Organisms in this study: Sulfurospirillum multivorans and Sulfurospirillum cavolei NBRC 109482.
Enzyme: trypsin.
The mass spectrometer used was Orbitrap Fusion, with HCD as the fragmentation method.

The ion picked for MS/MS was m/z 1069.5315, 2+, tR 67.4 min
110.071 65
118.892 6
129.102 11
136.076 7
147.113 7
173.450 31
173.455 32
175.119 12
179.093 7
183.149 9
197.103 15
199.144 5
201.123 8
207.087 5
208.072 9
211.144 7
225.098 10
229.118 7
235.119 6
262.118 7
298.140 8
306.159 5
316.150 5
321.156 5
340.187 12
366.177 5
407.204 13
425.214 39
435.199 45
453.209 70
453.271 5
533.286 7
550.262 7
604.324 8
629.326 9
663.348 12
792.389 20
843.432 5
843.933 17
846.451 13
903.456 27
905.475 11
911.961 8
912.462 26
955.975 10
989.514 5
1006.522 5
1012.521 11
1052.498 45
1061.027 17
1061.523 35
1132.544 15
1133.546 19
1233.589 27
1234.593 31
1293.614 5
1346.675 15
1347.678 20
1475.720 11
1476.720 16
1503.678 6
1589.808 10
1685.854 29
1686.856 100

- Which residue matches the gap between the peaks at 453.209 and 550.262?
  The gap is 97.053, which matches proline (P), residue mass 97.053.

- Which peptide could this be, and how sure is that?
  DLSHPIEITGNDEIANIMR 0.99

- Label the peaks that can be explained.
  immonium H at 110.071, y1 at 175.119, PI-CO internal at 183.149, SH-CO internal at 197.103, a2 at 201.123, SH-H2O internal at 207.087, PI internal at 211.144, SH internal at 225.098, b2 at 229.118, HP internal at 235.119, b3-H2O at 298.140, y2 at 306.159, b3 at 316.150, PIE internal at 340.187, a4 at 425.214, b4-H2O at 435.199, b4 at 453.209, PIEI internal at 453.271, y4 at 533.286, b5 at 550.262, y5 at 604.324, b6 at 663.348, b7 at 792.389, y15^2 at 843.432, y7 at 846.451, b8 at 905.475, y16^2 at 911.961, b9 at 1006.522, precursor-NH3^2 at 1061.027, precursor-NH3^2 iso1 at 1061.523, y10 at 1132.544, y10 iso1 at 1133.546, y11 at 1233.589, y11 iso1 at 1234.593, y12 at 1346.675, y12 iso1 at 1347.678, y13 at 1475.720, y13 iso1 at 1476.720, y15 at 1685.854

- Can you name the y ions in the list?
  y1, y2, y4, y5, y7, y10, y11, y12, y13, y15 and y16.

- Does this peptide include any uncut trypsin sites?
  Missed cleavages: none.